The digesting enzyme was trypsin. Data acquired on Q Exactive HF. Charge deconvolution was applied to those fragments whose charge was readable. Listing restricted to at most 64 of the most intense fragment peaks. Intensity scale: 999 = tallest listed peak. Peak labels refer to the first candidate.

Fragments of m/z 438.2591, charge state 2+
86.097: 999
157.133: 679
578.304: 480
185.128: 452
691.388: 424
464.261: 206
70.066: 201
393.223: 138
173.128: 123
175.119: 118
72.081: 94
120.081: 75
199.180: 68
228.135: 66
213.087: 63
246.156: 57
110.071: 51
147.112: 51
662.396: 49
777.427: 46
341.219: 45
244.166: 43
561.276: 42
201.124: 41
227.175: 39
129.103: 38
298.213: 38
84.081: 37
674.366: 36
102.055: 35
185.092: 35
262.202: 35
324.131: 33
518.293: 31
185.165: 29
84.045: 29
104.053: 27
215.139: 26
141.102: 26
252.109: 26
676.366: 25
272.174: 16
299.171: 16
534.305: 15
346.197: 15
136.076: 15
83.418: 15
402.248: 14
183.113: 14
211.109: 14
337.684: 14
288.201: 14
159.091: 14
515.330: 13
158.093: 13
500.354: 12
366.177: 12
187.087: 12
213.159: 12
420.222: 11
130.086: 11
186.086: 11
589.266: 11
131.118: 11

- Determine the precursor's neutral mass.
  874.504 Da, i.e. (m/z − 1.00728) × 2.

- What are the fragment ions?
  {"y1": 175.12, "y2": 246.16, "y3": 393.22, "y4": 464.26, "y5": 578.30, "y6": 691.39, "y6++": 346.20, "b2": 185.13, "b3": 298.21, "y1-NH3": 158.09, "y5-NH3": 561.28, "y6-NH3": 674.37, "y6-NH3++": 337.68, "a2": 157.13, "internal NA": 186.09, "internal LL-CO": 199.18, "internal LL": 227.18, "internal LN": 228.14, "internal LNA": 299.17, "internal LLN": 341.22, "imm L/I": 86.10, "imm F": 120.08}

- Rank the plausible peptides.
  ALLNAFAR - 0.99

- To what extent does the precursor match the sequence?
  The m/z calculates to 438.2585, so the error is +1.3 ppm.